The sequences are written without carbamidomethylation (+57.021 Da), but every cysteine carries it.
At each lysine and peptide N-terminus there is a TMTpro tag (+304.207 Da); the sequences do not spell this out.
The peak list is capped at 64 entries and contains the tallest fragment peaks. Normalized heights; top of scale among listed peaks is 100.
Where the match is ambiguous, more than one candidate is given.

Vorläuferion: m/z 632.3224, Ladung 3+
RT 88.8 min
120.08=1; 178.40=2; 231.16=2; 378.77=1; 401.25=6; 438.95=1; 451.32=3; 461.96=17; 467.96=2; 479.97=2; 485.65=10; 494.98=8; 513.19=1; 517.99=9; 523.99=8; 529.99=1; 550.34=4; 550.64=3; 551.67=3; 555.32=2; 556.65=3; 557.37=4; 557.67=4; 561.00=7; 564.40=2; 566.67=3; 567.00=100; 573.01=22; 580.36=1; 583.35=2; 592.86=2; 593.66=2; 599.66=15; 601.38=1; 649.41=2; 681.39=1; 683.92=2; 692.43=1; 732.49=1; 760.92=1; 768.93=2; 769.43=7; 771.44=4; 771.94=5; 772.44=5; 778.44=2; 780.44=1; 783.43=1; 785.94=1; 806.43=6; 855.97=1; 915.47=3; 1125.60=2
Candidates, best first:
1) RLPIFNRIS(+79.97)VS(+79.97)E	90%
Modified residues: phosphorylation on S9 and phosphorylation on S11 | Elemental formula: C72[13C]7H134N20[15N]2O27P2 | Calculated mass: 1893.9440 Da | Mass error: +0.7 ppm | Intensity explained: 9% | Taxon: Homo sapiens | Stretches of unproven order: L2-R7, I8-E12
Marked peaks:
b1++ +R	231.16
b7++	601.38
b2-NH3	557.37
b7-NH3++	592.86
b8-NH3++	649.41
b9-H3PO4++	692.43
parent-H3PO4+++	599.66
immonium F	120.08

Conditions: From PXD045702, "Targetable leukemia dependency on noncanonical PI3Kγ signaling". The biological material was derived from Homo sapiens. Experimental condition: extract: phosphopeptide enrichment (Fe-NTA). Digestion of the proteins employed trypsin. Acquired on Orbitrap Fusion Lumos with HCD.